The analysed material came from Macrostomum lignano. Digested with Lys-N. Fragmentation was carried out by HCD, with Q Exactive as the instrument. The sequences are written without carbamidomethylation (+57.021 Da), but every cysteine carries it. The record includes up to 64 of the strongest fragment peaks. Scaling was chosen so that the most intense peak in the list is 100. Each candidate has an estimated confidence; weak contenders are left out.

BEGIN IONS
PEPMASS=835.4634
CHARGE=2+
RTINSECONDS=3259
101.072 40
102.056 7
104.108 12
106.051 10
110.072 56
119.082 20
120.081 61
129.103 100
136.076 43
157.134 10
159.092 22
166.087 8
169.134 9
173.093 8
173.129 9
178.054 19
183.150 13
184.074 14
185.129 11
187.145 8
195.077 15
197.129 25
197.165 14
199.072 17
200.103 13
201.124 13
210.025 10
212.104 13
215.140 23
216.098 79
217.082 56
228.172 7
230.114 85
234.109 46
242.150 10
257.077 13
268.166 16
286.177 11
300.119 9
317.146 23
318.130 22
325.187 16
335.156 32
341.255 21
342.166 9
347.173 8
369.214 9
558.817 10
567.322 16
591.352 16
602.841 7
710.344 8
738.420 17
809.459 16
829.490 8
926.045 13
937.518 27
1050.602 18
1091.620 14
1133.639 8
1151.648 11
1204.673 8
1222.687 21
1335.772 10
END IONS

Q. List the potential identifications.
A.
* KVISYFAQLTALTQS: 99%

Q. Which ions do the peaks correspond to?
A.
101.072: Q immonium
106.051: y1
120.081: F immonium
136.076: Y immonium
157.134: int(AL-CO)
173.093: int(TA)
173.129: int(IS-CO)
185.129: int(AL)
187.145: int(LT-CO)
197.129: int(LT-H2O)
200.103: int(AQ)
201.124: int(IS)
212.104: int(TQ-H2O)
215.140: int(LT)
216.098: y2-H2O
217.082: y2-NH3
228.172: b2
230.114: int(TQ)
234.109: y2
242.150: int(QL)
268.166: int(LTA-H2O)
286.177: int(LTA)
317.146: y3-H2O
318.130: y3-NH3
335.156: y3
341.255: b3
347.173: int(FAQ)
567.322: b10-H2O++
591.352: b5
602.841: b11-H2O++
738.420: b6
809.459: b7
937.518: b8
1050.602: b9
1133.639: b10-H2O
1151.648: b10
1204.673: b11-H2O
1222.687: b11
1335.772: b12

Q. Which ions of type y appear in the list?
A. y1, y2 and y3.

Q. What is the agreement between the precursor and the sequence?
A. The deviation from the calculated m/z of 835.4616 is +2.1 ppm.

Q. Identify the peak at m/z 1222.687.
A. The signal at m/z 1222.687 corresponds to b11, namely the first 11 residues (KVISYFAQLTA), charge 1+.